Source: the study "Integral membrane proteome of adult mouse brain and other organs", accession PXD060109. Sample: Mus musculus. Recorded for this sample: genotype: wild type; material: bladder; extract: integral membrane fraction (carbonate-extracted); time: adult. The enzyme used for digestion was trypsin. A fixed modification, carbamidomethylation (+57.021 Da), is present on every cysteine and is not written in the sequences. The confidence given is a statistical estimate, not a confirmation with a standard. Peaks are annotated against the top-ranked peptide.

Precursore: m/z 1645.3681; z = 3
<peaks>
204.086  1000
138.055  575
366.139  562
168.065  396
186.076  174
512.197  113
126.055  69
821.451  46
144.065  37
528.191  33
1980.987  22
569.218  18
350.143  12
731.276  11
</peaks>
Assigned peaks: -
Leading candidate: no peptide assigned